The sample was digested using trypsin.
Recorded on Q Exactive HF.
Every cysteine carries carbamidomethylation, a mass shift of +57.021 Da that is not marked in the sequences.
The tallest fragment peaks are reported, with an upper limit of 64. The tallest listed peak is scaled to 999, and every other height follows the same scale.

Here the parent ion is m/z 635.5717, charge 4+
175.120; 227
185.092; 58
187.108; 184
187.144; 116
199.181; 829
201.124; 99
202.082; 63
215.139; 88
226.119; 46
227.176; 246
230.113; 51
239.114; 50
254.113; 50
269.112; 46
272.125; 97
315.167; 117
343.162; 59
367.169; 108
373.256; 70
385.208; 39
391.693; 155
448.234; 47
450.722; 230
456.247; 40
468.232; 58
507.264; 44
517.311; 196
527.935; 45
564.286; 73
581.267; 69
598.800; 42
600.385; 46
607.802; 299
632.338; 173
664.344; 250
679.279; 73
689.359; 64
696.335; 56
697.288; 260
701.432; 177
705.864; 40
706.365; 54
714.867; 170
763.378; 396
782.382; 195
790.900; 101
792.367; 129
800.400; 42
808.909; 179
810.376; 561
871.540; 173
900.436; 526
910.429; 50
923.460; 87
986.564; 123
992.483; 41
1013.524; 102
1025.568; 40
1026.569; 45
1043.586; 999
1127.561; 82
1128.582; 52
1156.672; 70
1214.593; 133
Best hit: TQHTDGGLLSTTLSNIHMDSAAIR
Est. probability: 99%
Modified residues: none
Precursor error: +3.2 ppm
Intensity explained: 68%
Backbone bonds with an ion: 15 of 23
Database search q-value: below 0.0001
Observed mass: 2538.258 Da
Residues the ladder does not order: T1-Q2, T4-G7, S10-T11, S20-I23
Assignments: y1 175.120; y5 517.311; y6 632.338; y7 763.378; y8 900.436; y8^2+ 450.722; y9 1013.524; y9^2+ 507.264; y10 1127.561; y10^2+ 564.286; y11 1214.593; y11^2+ 607.802; y12^2+ 664.344; y13^2+ 714.867; y15^2+ 808.909; b2 230.113; b3 367.169; b7 697.288; b8 810.376; b9 923.460; y11-H2O^2+ 598.800; y13-H2O^2+ 705.864; y15-NH3^2+ 800.400; b7-H2O 679.279; b8-H2O 792.367; b10-H2O 992.483; a8 782.382; int(TL-CO) 187.144; int(LL-CO) 199.181; int(LS) 201.124; int(SN) 202.082; int(TL) 215.139; int(LL) 227.176; int(HT) 239.114; int(LSN) 315.167; int(DGGL) 343.162; y13-H2O^2+ M+1 706.365